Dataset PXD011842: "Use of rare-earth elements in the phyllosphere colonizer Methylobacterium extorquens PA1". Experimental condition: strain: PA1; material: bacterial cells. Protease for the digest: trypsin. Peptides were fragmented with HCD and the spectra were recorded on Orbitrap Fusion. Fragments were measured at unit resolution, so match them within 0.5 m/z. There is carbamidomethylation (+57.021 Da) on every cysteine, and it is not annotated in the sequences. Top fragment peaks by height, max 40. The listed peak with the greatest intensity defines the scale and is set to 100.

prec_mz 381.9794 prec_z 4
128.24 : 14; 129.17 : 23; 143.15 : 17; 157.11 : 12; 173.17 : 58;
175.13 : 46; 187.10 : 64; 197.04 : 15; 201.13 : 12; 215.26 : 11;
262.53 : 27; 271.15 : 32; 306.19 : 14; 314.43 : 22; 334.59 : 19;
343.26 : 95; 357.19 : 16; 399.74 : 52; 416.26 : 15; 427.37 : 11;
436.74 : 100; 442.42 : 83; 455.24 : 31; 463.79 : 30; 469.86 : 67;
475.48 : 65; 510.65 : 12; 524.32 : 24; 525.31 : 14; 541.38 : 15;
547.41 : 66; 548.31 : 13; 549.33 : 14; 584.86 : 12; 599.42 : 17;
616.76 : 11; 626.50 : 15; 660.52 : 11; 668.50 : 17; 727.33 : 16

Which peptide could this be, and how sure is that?
1. TVRIEQIGSPIRR - 0.99

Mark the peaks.
343.26: y6²⁺
442.42: y11³⁺
475.48: y12³⁺
173.17: a2
399.74: y7²⁺
175.13: y1
271.15: y4²⁺
463.79: y8²⁺
524.32: y4-NH3
599.42: b5
727.33: b6
357.19: b3
541.38: y4
584.86: y10²⁺
157.11: y1-H2O
201.13: b2

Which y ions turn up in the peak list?
y1, y4, y6, y7, y8, y10, y11 and y12.

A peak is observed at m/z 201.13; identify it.
m/z 201.13 is assigned as b2, that is, the first 2 residues (TV), charge 1+.